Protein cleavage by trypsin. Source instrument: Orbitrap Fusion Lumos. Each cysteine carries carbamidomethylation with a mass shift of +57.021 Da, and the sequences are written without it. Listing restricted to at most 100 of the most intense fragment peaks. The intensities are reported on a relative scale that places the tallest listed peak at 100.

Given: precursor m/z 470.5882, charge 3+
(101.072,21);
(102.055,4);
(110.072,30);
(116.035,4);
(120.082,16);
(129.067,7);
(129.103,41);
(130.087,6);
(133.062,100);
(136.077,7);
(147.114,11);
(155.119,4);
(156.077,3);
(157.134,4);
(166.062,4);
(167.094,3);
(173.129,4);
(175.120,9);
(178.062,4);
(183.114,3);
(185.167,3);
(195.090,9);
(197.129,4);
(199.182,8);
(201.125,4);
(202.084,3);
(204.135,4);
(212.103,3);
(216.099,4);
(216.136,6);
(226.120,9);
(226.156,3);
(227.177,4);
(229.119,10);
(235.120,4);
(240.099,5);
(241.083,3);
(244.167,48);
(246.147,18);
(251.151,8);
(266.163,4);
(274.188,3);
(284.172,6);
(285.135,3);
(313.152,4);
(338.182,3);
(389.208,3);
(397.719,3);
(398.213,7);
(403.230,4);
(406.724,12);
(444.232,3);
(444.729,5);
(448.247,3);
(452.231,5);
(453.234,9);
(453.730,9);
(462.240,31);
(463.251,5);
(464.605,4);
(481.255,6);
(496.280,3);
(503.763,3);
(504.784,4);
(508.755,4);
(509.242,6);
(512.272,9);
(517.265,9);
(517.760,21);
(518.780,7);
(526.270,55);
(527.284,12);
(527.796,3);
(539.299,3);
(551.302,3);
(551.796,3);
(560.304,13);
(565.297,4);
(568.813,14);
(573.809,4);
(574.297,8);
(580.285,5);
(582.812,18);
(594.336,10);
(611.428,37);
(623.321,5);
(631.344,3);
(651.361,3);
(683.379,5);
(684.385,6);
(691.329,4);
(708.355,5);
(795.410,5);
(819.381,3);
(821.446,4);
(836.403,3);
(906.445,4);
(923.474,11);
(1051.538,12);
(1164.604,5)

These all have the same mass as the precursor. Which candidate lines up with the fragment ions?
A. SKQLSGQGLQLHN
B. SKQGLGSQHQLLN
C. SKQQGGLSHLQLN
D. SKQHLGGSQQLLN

D (SKQHLGGSQQLLN).

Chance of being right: 99%
Annotated peaks: 133.062 y1, 526.270 b10++, 462.240 b9++, 110.072 Imm-H, 101.072 Imm-Q, 517.760 b10-NH3++, 582.812 b11++, 246.147 y2, 1051.538 b10, 923.474 b9, 594.336 b5, 229.119 y2-NH3, 453.234 b9-H2O++, 517.265 b10-H2O++, 453.730 b9-NH3++, 251.151 int(HL), 574.297 b11-NH3++, 199.182 int(LL-CO), 398.213 b8++, 481.255 b4, 216.136 b2, 795.410 b8, 216.099 int(SQ), 116.035 y1-NH3, 227.177 int(LL), 573.809 b11-H2O++, 906.445 b9-NH3, 651.361 b6, 389.208 b8-H2O++, 202.084 int(GGS)